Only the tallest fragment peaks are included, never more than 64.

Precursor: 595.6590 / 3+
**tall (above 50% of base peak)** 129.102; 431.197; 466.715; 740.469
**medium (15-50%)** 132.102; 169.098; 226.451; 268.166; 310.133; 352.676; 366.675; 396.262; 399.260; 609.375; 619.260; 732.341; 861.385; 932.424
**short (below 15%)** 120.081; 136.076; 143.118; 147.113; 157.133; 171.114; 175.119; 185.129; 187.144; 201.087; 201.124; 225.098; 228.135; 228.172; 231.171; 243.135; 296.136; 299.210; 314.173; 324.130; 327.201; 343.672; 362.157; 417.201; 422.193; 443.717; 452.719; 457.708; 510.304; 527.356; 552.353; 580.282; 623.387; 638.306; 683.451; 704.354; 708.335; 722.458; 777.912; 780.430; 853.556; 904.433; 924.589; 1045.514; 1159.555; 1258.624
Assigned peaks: 132.102 y1 +L | 231.171 y2 +V | 399.260 y4 +PA | 527.356 y5 +K | 683.451 y7 +GV | 740.469 y8 +G | 853.556 y9 +L | 924.589 y10 +A | 225.098 b2 +HS | 362.157 b3 +H | 619.260 b6 +AGE | 310.133 b6^2+ | 732.341 b7 +L | 366.675 b7^2+ | 861.385 b8 +E | 431.197 b8^2+ | 932.424 b9 +A | 466.715 b9^2+ | 1045.514 b10 +L | 1159.555 b12 +GG | 580.282 b12^2+ | 1258.624 b13 +V | 777.912 b16^2+ +KPA | 422.193 b8-18^2+ | 457.708 b9-18^2+ | 904.433 a9 | 143.118 int(LG-28) | 157.133 int(AL-28) | 169.098 int(PA) | 171.114 int(LG) | 185.129 int(AL) | 201.087 int(EA) | 228.135 int(LGG) | 228.172 int(VK) | 243.135 int(EL) | 268.166 int(PAV) | 296.136 int(SHA) | 314.173 int(LEA) | 327.201 int(LGGV) | 396.262 int(VKPA)
Potential peptides: {"HSHAGELEALGGVKPAVL": "firm"}
Elemental formula: C79H129N23O24; Explained intensity: 71%; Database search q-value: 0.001; From protein: Band 3 anion transport protein (SLC4A1, P02730); Species: Homo sapiens; Measured neutral mass: 1783.955 Da; Peptide ends: one end was not made by the enzyme; Order not shown by the fragments: H1-S2, A4-E6, P15-A16

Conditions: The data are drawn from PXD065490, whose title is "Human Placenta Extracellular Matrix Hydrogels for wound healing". The sample was obtained from Homo sapiens. Experimental condition: material: decellularized placental extracellular matrix. Digestion protease: trypsin. The measurements were made on Orbitrap Exploris 480.